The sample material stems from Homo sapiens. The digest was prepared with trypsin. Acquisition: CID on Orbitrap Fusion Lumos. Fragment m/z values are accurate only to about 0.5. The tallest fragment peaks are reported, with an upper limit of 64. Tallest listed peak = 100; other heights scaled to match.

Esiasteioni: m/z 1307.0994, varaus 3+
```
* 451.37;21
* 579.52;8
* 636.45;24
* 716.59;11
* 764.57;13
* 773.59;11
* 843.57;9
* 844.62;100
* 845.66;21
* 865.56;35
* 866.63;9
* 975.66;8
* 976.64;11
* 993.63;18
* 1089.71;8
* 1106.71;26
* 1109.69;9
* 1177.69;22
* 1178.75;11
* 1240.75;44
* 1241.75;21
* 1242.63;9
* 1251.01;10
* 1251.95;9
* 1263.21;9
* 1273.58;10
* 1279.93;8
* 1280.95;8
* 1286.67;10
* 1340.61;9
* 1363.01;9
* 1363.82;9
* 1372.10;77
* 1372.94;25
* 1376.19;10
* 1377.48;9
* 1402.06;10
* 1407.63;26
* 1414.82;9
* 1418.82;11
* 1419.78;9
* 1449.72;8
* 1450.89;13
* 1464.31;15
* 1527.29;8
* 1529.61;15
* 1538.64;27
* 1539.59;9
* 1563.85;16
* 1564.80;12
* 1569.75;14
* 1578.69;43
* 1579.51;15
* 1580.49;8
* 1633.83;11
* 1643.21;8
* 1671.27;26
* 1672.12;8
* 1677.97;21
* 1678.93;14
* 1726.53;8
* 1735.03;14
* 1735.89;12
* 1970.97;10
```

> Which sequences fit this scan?
[TMTpro]-QGLLGAPPAMPLLNGPALSTALLQLALQTQGQK[TMTpro] (prob. 90%)

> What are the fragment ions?
y1 = 451.37; y2 = 579.52; y3 = 636.45; b4 = 716.59; y4 = 764.57; b5 = 773.59; b6 = 844.62; b6 isotope = 845.66; y5 = 865.56; y5 isotope = 866.63; y6-H2O = 975.66; y6 = 993.63; y7-NH3 = 1089.71; y7 = 1106.71; b9 = 1109.69; y8 = 1177.69; b10 = 1240.75; b10 isotope = 1241.75; y23++ = 1340.61; b25-H2O++ = 1363.01; b25++ = 1372.10; b26++ = 1407.63; y10 = 1418.82; y10 isotope = 1419.78; b12 = 1450.89; b27++ = 1464.31; y27-H2O++ = 1529.61; y27++ = 1538.64; b13 = 1563.85; b13 isotope = 1564.80; b29++ = 1578.69; b31++ = 1671.27; b14 = 1677.97; b14 isotope = 1678.93; b15 or b32++ = 1735.03

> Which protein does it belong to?
Ribonucleoprotein PTB-binding 1 (RAVER1, Q8IY67), residues 359 to 391.

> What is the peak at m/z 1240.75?
The identity of the m/z 1240.75 peak is b10: the first 10 residues (QGLLGAPPAM), charge 1+.